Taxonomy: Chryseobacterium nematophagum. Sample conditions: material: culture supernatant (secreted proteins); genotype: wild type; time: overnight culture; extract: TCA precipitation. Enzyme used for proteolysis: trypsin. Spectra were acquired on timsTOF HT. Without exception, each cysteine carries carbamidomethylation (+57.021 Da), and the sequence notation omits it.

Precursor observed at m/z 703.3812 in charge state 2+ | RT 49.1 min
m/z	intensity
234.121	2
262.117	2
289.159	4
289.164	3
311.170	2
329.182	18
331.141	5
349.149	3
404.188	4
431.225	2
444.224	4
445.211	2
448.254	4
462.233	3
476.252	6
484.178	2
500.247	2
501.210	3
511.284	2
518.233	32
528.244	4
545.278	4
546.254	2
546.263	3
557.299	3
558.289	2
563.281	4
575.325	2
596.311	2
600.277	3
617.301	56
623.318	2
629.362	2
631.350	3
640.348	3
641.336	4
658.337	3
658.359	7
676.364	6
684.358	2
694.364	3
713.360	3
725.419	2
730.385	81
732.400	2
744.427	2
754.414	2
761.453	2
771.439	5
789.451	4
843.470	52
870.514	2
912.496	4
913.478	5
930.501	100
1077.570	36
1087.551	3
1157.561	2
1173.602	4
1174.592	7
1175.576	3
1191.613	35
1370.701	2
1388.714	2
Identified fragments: y2 (289.164), y3 (404.188), y4 (518.233), y5 (617.301), y6 (730.385), y7 (843.470), y8 (930.501), y9 (1077.570), y10 (1191.613), y10 2+ (596.311), b3 (329.182), b4 (476.252), b5 (563.281), b6 (676.364), b7 (789.451), y4-NH3 (501.210), y5-NH3 (600.277), y6-NH3 (713.360), y8-H2O (912.496), y8-NH3 (913.478), y10-H2O (1173.602), y10-NH3 (1174.592), b3-H2O (311.170), b5-H2O (545.278), b5-NH3 (546.254), b6-H2O (658.359), b7-H2O (771.439), b8-H2O (870.514), a4 (448.254), a7 (761.453), parent-H2O 2+ (694.364), NF internal (262.117), NFS-H2O internal (331.141), NFS internal (349.149), LNFS internal (462.233)
Rank 1: TLNFSLLVNDNR [99%]
Molecular formula: C61H100N18O20; Calculated mass: 1404.7361 Da; Error: +8.3 ppm; Explained intensity: 88%; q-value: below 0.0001; Observed mass: 1404.748 Da; Order not fixed by the main ion series: T1-L2, N11-R12